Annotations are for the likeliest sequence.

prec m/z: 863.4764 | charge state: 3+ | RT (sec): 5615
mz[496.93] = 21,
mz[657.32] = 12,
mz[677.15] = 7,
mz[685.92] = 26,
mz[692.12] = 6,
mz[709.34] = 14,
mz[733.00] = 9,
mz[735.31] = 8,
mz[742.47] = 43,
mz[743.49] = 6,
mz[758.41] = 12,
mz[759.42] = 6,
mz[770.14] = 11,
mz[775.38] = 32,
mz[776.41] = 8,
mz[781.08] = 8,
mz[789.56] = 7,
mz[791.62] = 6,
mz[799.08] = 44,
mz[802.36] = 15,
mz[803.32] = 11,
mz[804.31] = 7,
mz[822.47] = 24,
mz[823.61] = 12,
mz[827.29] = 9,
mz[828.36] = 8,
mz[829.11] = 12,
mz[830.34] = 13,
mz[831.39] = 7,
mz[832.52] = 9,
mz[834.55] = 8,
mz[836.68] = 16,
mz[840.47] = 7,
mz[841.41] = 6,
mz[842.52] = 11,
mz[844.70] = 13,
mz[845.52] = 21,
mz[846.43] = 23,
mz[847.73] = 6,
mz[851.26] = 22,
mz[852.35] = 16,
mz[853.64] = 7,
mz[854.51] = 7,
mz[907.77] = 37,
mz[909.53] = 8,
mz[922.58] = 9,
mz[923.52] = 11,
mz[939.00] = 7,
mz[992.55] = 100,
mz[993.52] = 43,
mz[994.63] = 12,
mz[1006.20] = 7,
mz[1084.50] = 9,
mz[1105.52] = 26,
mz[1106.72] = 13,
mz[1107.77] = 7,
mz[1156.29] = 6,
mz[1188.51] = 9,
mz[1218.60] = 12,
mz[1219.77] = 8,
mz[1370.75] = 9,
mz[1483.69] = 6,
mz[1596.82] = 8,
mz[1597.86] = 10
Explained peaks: 992.55 y8, 799.08 b15^2, 993.52 y8 iso1, 742.47 b14^2, 907.77 y16^2, 775.38 b7, 1105.52 y9, 685.92 b13^2, 496.93 y8^2, 758.41 b7-NH3, 1218.60 y10, 1597.86 b15 iso1, 1370.75 b13, 1188.51 y21^2, 776.41 b7 iso1, 1596.82 b15, 1219.77 y10 iso1, 847.73 b16^2, 759.42 b7-NH3 iso1, 1156.29 b21^2, 1483.69 b14
First choice: NVYN[Deamidated]GLLSPGQLLIIPQNYVIMK
Certainty: 80%
Other candidates: something unlisted (confidence 20%)

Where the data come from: The digest was prepared with trypsin. Method used for fragmentation: CID. Fragment masses are of low resolution, good to about 0.5 m/z.